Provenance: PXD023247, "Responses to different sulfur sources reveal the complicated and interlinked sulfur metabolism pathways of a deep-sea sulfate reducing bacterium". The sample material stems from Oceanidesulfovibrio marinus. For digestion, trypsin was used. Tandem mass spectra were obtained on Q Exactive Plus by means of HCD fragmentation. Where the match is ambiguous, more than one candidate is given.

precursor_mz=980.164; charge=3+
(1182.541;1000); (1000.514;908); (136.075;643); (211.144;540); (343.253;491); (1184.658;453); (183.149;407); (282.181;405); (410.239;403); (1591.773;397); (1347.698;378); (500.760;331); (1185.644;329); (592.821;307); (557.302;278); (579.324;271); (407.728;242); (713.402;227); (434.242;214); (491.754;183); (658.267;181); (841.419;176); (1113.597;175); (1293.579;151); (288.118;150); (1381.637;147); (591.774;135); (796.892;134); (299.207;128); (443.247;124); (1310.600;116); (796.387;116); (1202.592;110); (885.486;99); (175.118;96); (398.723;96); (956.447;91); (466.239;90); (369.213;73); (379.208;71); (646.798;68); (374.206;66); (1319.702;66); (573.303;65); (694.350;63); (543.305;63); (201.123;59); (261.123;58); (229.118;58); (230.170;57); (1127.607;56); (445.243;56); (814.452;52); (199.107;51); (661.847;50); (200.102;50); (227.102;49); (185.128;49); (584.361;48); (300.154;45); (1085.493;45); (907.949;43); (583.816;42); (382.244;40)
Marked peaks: y1 at 175.118; y3 at 379.208; y4 at 466.239; y5 at 579.324; y6 at 694.350; y7 at 841.419; y8 at 956.447; y9 at 1085.493; y10 at 1182.541; y10²⁺ at 591.774; y11 at 1310.600; y12 at 1381.637; y14 at 1591.773; y14²⁺ at 796.387; b1 at 343.253; b4 at 584.361; b5 at 713.402; b6 at 814.452; b7 at 885.486; b8 at 1000.514; b9 at 1113.597; b11 at 1347.698; y11-NH3 at 1293.579; y11-H2O²⁺ at 646.798; a11 at 1319.702; int(PL-CO) at 183.149; int(IA) at 185.128; int(PE-CO) at 199.107; int(AQ) at 200.102; int(LS) at 201.123; int(PL) at 211.144; int(PE) at 227.102; int(DI) at 229.118; int(YP) at 261.123; int(PLA) at 282.181; int(TAD) at 288.118; int(ADI) at 300.154; int(YPL) at 374.206; int(PLAQ) at 410.239; int(IAYP) at 445.243; Y immonium at 136.075; cleaved tag at 230.170; y14²⁺ iso1 at 796.892
Sequence: (tmt)-LPGSETADIAYPLAQPEDFDLSGFR
Posterior probability: 99%
Elemental formula: C130[13C]4H201N30[15N]O43; Theoretical neutral mass: 2937.4599 Da; Cleavages seen: 19 of 24; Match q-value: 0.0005; Measured neutral mass: 2937.470 Da; Residues the ladder does not order: P2-S4, A10-Y11, P12-L13, G23-F24